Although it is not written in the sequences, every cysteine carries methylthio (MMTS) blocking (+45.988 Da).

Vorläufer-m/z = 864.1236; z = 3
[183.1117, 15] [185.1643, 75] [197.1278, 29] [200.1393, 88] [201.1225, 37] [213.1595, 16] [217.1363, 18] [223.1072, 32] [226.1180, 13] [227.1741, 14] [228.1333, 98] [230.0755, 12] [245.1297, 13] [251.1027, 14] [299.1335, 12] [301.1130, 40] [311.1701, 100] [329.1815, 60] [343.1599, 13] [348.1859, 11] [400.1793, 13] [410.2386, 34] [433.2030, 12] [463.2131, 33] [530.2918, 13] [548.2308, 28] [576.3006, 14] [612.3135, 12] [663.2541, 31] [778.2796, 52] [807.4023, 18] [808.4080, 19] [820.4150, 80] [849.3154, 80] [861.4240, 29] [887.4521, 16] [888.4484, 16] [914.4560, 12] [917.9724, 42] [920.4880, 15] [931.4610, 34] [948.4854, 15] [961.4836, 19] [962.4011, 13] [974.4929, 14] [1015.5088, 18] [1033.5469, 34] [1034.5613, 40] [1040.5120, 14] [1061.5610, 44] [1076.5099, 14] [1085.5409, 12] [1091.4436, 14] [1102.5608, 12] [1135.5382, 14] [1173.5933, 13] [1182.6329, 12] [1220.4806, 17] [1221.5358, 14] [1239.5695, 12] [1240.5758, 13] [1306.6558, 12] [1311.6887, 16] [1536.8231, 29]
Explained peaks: y3 (348.1859) | y4 (463.2131) | y5 (576.3006) | y7 (820.4150) | y8 (948.4854) | y9 (1061.5610) | y11 (1311.6887) | y13 (1536.8231) | y16(2+) (917.9724) | y17(2+) (961.4836) | b2 (228.1333) | b3 (329.1815) | y4-18(2+) (223.1072) | y8-17 (931.4610) | y21-17(2+) (1173.5933) | b3-18 (311.1701) | b4-18 (410.2386) | a2 (200.1393) | internal-TV-18 (183.1117) | internal-TV (201.1225) | internal-PQ (226.1180) | internal-II (227.1741) | internal-DN (230.0755) | internal-PF (245.1297) | internal-PSN (299.1335) | internal-LDN (343.1599)
Likeliest peptide: NLTVQLSPSNPQHIIQPFLDNSK
P(correct): 0.99
Next best: none
PTMs: none
Chemical formula: C115H184N32O36
Calculated mass: 2589.3551 Da
Precursor mass error: -2.4 ppm
Bonds covered: 12 of 22
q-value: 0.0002
Taxon: Saccharomyces cerevisiae
Neutral mass: 2589.349 Da
Order not shown by the fragments: N1-L2, V4-L6, P8-N10, P11-Q12, H13-I14, P17-F18, N21-K23

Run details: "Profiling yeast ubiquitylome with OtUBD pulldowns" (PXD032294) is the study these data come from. Taxon: Saccharomyces cerevisiae. The sample: material: whole cell lysate, affinity pulldown eluate; medium: YPD; time: mid-exponential phase. Proteins were cut into peptides with trypsin. The data come from Q Exactive.